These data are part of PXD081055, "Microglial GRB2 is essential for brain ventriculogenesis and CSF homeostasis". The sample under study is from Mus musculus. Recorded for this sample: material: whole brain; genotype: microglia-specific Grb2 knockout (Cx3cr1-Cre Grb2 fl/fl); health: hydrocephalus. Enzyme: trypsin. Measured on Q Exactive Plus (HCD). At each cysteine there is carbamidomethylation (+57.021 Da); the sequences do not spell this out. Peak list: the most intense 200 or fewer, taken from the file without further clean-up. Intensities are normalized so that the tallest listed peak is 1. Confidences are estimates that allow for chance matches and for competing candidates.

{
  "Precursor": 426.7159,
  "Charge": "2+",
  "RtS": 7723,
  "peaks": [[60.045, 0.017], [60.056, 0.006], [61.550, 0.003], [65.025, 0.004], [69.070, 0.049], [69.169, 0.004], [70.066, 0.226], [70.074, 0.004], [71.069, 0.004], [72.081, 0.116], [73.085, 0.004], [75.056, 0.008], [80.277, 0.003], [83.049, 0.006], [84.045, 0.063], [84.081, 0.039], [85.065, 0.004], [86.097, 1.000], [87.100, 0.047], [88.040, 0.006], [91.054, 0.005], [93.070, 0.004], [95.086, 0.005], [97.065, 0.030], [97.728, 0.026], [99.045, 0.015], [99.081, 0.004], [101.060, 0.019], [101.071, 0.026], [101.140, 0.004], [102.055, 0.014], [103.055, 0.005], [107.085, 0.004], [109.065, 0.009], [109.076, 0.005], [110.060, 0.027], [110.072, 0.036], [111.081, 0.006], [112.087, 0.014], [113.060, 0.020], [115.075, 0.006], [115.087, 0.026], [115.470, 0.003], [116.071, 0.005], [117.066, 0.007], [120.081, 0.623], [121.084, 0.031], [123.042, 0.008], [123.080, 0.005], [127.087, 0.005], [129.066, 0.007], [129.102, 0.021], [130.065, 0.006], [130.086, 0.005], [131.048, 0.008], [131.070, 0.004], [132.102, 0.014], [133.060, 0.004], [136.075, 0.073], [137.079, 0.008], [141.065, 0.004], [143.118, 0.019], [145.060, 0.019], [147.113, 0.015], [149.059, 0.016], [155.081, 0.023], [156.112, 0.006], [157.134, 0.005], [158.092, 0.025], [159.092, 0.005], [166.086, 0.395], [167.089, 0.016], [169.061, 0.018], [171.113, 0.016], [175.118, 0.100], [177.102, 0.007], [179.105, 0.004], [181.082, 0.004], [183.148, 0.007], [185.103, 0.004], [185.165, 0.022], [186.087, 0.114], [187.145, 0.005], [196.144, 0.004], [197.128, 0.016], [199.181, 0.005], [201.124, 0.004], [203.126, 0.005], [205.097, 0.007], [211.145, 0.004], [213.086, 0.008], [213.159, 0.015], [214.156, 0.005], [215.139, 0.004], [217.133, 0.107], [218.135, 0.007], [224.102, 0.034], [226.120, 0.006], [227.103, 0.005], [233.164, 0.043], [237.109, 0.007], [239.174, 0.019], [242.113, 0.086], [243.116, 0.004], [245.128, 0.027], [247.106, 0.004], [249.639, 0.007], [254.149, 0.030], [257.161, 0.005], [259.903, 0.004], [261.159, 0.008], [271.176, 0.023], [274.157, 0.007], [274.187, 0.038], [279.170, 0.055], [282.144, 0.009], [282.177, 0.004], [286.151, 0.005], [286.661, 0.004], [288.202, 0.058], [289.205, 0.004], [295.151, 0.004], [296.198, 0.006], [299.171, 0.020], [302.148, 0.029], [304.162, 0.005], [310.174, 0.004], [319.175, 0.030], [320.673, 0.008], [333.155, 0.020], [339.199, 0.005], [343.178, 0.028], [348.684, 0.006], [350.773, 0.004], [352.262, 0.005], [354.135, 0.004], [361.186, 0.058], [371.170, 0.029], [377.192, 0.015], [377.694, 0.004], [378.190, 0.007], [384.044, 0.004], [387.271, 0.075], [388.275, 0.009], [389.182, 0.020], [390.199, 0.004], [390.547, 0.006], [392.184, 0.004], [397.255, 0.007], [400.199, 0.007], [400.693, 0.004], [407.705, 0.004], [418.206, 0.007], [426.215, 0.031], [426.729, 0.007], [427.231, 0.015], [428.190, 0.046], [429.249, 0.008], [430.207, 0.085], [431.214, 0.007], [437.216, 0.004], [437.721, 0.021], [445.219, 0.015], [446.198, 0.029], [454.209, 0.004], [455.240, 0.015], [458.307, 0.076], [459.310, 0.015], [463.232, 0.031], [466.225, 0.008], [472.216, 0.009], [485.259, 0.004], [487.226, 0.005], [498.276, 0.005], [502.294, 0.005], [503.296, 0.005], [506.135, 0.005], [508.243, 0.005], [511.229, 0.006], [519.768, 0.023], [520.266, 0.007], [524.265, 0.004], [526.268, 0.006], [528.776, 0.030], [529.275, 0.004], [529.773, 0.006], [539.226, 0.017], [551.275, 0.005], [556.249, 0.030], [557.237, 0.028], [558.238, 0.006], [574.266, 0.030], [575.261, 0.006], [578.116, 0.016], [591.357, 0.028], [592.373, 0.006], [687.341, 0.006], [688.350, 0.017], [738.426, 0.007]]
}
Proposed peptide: SGPFGQIF (confidence 0.50); else SGPFGQLF (confidence 0.50)
The I/L forms fit the peaks equally well.
Fragment ions, taking the likeliest candidate: L/I immonium at 86.10; F immonium at 120.08; y1 at 166.09; P immonium at 70.07; internal GQ at 186.09; internal PF-CO at 217.13; b3 at 242.11; internal PFGQ at 430.21; Q-NH3 immonium at 84.05; a4 at 361.19; y2 at 279.17; L/I immonium 13C at 87.10; b3-H2O at 224.10; F immonium 13C at 121.08; b6 at 574.27; b6-H2O at 556.25; b4-H2O at 371.17; b5 at 446.20; internal GPF at 302.15; b6-NH3 at 557.24; internal PF at 245.13; Q immonium at 101.07; internal GQ-CO at 158.09; internal GP at 155.08; b4 at 389.18; internal FGQ at 333.16; internal GQI at 299.17; b2 at 145.06; a1 at 60.05; y1 13C at 167.09; y2-H2O at 261.16; internal FG at 205.10; precursor-NH3++ at 418.21; internal PFGQ 13C at 431.21; a2 at 117.07; internal PF-CO 13C at 218.14; internal FG-CO at 177.10; b6-NH3 13C at 558.24; b7 at 687.34; internal GP-CO at 127.09; P immonium 13C at 71.07; y3-NH3 at 390.20; b3 13C at 243.12